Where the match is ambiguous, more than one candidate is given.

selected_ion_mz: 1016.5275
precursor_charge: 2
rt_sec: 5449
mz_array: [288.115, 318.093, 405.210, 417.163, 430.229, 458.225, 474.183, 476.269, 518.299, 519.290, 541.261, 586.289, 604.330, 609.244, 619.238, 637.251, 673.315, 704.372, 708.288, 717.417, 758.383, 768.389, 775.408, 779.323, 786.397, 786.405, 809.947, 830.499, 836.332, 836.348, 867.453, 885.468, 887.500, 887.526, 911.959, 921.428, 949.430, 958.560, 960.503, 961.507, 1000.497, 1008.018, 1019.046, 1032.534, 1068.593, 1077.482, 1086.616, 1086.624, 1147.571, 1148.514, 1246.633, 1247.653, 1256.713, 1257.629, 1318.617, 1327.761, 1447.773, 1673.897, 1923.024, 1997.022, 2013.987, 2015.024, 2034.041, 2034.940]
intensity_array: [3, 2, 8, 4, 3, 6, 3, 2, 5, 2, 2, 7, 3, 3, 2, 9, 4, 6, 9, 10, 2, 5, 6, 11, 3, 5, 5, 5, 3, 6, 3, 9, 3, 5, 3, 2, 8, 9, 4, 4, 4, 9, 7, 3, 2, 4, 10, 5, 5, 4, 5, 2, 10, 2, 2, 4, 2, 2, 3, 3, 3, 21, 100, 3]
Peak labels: b9 (885.468), precursor-NH3++ (1008.018), y4 (405.210), b6 (586.289), y7 (775.408), b5 (458.225), y6 (704.372), y11 (1147.571), y5 (518.299), b8-H2O (768.389), y12 (1246.633), b10 (1000.497), y9 (961.507), b7 (673.315), a5 (430.229), y10 (1032.534), b9-H2O (867.453), b8 (786.397), y16 (1673.897), b13 (1257.629), y7-NH3 (758.383)
Best match: ATGEVQSLVDASVAWIGNSK
Confidence in the match: firm
Modifications: none
Molecular formula: C88H142N24O31
Precursor neutral mass: 2031.040 Da

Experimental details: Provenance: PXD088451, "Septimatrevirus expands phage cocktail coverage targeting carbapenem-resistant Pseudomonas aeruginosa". The protease here was trypsin. Tandem mass spectra were obtained on timsTOF HT.